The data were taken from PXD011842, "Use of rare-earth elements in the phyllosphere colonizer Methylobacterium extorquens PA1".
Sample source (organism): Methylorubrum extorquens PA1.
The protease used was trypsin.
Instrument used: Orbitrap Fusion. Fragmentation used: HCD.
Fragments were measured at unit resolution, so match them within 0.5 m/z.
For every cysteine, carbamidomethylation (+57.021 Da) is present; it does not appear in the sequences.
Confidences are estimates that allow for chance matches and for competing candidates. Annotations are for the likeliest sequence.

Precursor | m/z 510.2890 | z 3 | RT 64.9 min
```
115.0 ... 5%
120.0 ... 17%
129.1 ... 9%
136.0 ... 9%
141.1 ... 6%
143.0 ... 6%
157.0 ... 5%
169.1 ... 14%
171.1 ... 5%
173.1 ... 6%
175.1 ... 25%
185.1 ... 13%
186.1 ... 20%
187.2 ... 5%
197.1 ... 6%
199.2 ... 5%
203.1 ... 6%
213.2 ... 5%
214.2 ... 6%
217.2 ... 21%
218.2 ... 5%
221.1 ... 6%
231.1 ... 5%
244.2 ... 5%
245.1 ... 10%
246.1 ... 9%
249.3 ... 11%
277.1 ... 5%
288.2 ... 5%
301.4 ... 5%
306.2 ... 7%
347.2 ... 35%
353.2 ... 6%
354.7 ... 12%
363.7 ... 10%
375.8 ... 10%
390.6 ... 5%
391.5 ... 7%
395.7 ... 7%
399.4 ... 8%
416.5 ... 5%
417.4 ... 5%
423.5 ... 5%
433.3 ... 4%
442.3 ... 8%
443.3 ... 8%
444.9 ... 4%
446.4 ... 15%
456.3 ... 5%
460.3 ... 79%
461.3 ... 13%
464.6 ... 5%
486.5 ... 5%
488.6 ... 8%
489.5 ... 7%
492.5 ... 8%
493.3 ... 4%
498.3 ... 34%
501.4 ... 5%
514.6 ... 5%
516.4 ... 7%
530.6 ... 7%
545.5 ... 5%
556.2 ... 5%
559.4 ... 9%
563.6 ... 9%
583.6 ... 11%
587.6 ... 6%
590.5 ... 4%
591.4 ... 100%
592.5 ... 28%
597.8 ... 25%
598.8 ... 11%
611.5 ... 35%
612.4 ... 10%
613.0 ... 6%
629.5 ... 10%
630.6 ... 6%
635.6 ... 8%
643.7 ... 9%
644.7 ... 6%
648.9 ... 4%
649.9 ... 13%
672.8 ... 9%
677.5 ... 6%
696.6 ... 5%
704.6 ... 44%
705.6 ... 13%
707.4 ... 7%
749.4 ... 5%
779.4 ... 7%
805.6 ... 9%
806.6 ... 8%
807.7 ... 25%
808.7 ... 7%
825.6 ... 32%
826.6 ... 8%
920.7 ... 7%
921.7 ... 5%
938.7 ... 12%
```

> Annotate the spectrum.
591.4 (y5), 460.3 (y4), 704.6 (y6), 347.2 (y3), 611.5 (b5-H2O), 498.3 (b4-H2O or y9-H2O++), 825.6 (b7), 592.5 (y5 M+1), 175.1 (y1), 461.3 (y4 M+1), 649.9 (y11++), 705.6 (y6 M+1), 938.7 (b8), 612.4 (b5-H2O M+1), 629.5 (b5), 363.7 (b6++), 443.3 (y4-NH3), 826.6 (b7 M+1), 516.4 (b4), 213.2 (b2-H2O), 231.1 (b2)

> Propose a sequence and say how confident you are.
ETERLPVIMLTAR
Estimated confidence: confident

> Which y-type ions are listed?
y1, y3, y4, y5, y6 and y11.